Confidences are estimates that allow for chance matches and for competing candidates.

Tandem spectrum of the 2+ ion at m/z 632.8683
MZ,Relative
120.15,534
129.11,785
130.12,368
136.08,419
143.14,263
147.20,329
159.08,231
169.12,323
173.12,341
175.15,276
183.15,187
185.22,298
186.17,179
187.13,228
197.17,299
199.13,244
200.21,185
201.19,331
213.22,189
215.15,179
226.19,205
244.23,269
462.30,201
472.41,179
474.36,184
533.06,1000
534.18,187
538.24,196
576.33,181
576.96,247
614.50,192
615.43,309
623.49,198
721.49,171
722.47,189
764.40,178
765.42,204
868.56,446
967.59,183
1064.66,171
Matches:
1. LSPVFKDFLAK	confident, 99%
Modifications: none | Elemental formula: C62H97N13O15 | Precursor mass error: -0.5 ppm | Share of listed intensity explained: 41% | Bond coverage: 5 of 10 | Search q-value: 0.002 | Order not fixed by the main ion series: L1-S2, K6-A10
Fragment assignments: imm(F) 120.15, y1-H2O 129.11, y1 147.20, a2 173.12, b2-H2O 183.15, b2 201.19, y9^2 533.06, y5-NH3 or y10^2 576.33, y6 721.49, y7 868.56, y8 967.59, y9 1064.66

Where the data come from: The sample analysed here came from Exaiptasia diaphana. Sample conditions: material: host tissue fraction (symbionts removed). The peptides result from digestion with trypsin. Mass spectrometer: Orbitrap Fusion Lumos. Fragmentation method: HCD. The fragment scans are low resolution (about ±0.5 m/z).